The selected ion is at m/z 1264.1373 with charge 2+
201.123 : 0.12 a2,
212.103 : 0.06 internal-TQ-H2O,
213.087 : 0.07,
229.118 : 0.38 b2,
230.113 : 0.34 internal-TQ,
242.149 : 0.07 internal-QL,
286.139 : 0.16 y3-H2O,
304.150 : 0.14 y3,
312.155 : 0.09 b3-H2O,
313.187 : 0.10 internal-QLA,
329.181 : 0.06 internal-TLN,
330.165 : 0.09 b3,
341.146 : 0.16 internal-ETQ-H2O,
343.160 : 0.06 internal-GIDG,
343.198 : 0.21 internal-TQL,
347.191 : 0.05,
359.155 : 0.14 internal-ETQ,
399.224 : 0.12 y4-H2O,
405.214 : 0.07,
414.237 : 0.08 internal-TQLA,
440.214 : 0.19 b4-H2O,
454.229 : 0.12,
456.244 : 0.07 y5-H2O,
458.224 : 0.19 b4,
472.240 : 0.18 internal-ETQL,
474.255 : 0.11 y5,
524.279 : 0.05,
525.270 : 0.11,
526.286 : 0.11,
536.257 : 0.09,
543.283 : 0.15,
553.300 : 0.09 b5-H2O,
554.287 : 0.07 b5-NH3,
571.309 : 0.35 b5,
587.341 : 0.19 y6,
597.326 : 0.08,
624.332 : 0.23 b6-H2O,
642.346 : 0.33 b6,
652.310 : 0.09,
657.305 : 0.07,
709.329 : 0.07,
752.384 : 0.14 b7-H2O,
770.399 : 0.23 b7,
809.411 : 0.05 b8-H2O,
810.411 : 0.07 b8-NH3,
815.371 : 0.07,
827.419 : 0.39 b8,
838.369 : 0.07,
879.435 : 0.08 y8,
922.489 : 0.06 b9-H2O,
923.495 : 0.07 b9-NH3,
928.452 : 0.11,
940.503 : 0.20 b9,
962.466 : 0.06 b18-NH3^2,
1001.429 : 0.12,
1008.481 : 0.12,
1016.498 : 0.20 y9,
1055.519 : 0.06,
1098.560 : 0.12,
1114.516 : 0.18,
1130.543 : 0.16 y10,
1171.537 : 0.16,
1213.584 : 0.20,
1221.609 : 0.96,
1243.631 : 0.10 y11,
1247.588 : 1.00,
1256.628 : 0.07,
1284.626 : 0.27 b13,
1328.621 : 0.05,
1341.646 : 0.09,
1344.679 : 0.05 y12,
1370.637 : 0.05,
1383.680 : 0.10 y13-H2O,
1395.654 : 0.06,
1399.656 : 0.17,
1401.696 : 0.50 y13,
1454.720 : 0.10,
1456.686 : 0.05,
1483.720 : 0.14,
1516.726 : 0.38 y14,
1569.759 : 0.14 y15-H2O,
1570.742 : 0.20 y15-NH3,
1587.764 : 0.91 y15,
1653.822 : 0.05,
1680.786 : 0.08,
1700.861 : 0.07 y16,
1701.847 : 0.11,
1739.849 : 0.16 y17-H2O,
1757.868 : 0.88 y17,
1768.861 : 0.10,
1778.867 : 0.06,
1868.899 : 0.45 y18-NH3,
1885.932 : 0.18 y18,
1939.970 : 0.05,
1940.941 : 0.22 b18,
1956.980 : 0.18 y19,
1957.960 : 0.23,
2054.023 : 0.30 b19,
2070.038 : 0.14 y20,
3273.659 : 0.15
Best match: VETQLAQGIADGTLNHEYLGIDGL
Certainty: firm
Alternative assignments: none
PTMs: none; Cleavages seen: 18 of 23; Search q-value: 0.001; Taxon: Nematostella vectensis; Measured neutral mass: 2526.260 Da

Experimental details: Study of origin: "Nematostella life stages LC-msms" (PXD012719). The sample material stems from Nematostella vectensis. Peptides were generated by digestion with trypsin. Acquisition was done on Q Exactive. Where isotope peaks gave a fragment's charge, it was converted to its singly charged m/z.